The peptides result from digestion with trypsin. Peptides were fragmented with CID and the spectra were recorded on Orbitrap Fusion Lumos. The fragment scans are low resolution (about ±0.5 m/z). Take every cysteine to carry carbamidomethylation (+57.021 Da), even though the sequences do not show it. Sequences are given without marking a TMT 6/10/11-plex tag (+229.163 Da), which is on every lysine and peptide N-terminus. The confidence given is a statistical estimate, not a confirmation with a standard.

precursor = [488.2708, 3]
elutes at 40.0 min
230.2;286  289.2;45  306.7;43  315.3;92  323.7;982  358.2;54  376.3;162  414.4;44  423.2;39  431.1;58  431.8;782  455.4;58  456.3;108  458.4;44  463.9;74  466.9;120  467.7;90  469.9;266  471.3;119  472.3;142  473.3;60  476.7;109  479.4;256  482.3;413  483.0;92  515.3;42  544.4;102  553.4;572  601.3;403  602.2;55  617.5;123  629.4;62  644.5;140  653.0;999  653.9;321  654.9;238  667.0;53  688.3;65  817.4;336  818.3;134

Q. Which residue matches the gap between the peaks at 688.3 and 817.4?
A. It works out to 129.1, which fits glutamate (E) (residue mass 129.0).

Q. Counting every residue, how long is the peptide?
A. A total of 8 residues.

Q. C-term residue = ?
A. The residue is lysine (K).

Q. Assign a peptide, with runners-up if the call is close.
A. QNESENRK (99%)

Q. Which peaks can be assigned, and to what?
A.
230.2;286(?)  289.2;45(?)  306.7;43(?)  315.3;92(?)  323.7;982(y3++)  358.2;54(?)  376.3;162(y1)  414.4;44(?)  423.2;39(?)  431.1;58(?)  431.8;782(y5++)  455.4;58(?)  456.3;108(?)  458.4;44(?)  463.9;74(?)  466.9;120(?)  467.7;90(?)  469.9;266(?)  471.3;119(?)  472.3;142(b2)  473.3;60(b2 isotope)  476.7;109(?)  479.4;256(?)  482.3;413(parent-H2O+++)  483.0;92(?)  515.3;42(y2-NH3)  544.4;102(b7++ or y7-H2O++)  553.4;572(y7++)  601.3;403(b3)  602.2;55(b3 isotope)  617.5;123(?)  629.4;62(y3-NH3)  644.5;140(?)  653.0;999(?)  653.9;321(?)  654.9;238(?)  667.0;53(?)  688.3;65(b4)  817.4;336(b5)  818.3;134(b5 isotope)

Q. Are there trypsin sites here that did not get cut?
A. Yes: after R7 (1 in all).

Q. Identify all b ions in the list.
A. b2, b3, b4 and b5.

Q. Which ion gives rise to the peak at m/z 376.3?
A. Identity of m/z 376.3: y1 - the last residue (K), charge 1+.